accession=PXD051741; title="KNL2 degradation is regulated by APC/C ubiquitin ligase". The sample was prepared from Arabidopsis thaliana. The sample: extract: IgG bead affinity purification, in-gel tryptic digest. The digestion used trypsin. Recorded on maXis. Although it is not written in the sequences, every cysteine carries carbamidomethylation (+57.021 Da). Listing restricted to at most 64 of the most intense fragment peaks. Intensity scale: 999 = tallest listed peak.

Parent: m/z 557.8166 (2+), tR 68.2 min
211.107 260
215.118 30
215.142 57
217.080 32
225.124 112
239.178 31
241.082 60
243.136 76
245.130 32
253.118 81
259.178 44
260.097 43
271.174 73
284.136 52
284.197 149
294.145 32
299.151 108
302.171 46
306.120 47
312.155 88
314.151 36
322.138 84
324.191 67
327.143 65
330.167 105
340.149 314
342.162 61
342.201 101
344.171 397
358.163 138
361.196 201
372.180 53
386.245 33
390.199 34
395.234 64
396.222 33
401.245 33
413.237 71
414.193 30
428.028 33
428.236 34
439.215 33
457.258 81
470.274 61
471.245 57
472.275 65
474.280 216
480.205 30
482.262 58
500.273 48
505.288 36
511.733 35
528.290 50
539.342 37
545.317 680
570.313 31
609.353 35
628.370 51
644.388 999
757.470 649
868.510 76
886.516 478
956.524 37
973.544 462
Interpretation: [Acetyl]-VSEIVALWR
Chance of being right: 0.85
Competing matches: something unlisted [0.15]
Modifications: acetylation on the N-terminus | Molecular formula: C52H83N13O14 | Theoretical neutral mass: 1113.6182 Da | Explained intensity: 76% | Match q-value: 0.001 | Residues the ladder does not order: W8-R9
Annotation:
361.196	y2
474.280	y3
545.317	y4
644.388	y5
757.470	y6
886.516	y7
973.544	y8
358.163	b3
471.245	b4
570.313	b5
344.171	y2-NH3
457.258	y3-NH3
528.290	y4-NH3
868.510	y7-H2O
956.524	y8-NH3
211.107	b2-H2O
340.149	b3-H2O
330.167	a3
217.080	int SE
225.124	int EI-H2O
243.136	int EI
284.197	int IVA
324.191	int EIV-H2O
342.201	int EIV
413.237	int EIVA
470.274	int VALW